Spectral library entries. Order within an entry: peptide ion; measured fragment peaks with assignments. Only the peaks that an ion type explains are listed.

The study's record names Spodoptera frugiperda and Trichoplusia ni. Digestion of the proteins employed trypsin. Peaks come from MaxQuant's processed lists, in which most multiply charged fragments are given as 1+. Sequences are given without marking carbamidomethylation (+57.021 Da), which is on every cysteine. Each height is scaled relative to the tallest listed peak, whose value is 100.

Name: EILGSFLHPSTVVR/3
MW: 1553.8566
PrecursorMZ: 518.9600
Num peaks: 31
110.072 40 immonium H
120.081 32 immonium F
171.113 4 LG internal
173.129 2 TV-CO internal
175.119 17 y1
201.123 3 TV internal
215.139 48 a2
223.156 4 LH-CO internal
225.123 4 b2-H2O
235.119 2 HP internal
240.134 2 LGS-H2O internal
243.134 8 b2
251.150 8 LH internal
258.144 4 LGS internal
274.119 14 GSF-H2O internal
292.129 7 GSF internal
338.208 3 b3-H2O
385.208 3 PSTV internal
405.213 4 LGSF internal
561.336 6 y5
571.819 2 y10 2+
640.377 3 y6-H2O
641.362 4 y6-NH3
658.388 100 y6
777.436 10 y7-H2O
795.446 43 y7
908.534 6 y8
1055.599 3 y9
1181.645 4 y11-H2O
1199.652 12 y11
1312.736 5 y12
Posterior probability: 99%